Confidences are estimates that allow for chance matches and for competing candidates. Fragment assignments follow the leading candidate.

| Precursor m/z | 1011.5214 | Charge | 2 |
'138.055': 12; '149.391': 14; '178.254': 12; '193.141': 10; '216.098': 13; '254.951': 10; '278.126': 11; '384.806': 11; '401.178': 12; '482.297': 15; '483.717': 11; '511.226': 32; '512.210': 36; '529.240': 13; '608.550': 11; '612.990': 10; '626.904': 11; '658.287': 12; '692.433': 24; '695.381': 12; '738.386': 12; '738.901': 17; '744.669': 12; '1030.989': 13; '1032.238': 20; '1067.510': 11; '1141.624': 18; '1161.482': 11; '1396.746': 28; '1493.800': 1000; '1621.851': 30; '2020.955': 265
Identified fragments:
216.098	b2
401.178	b4
482.297	y4
511.226	b6-H2O
512.210	b6-NH3
529.240	b6
692.433	y6
1141.624	y10
1396.746	y13
1493.800	y14
1621.851	y16
First choice: NTNAGAPPGTAYQSPLPLSR(+10) (fairly high, 90%)
Elemental formula: C81[13C]6H138N22[15N]4O29; Calculated monoisotopic mass: 2021.0206 Da; Mass error: +3.8 ppm; Bond coverage: 7 of 19; Protein's organism: Homo sapiens

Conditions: The analysed material came from Homo sapiens. Jurkat-PD-1-OST cells mixed with SILAC heavy (Lys8/Arg10) Raji cells plus SEE, lysed in n-dodecyl-β-maltoside, Strep-Tactin affinity purification, trypsin digestion; Orbitrap Fusion Lumos HCD data-dependent acquisition. Sample details: strain: Jurkat T cells with heavy-labelled Raji B cells; material: PD-1-OST affinity-purified complexes from cell lysate; extract: Strep-Tactin affinity purification. Proteins were cut into peptides with trypsin. Spectra were acquired on Orbitrap Fusion Lumos. Fragment peaks have been charge-reduced to 1+ wherever their charge could be determined.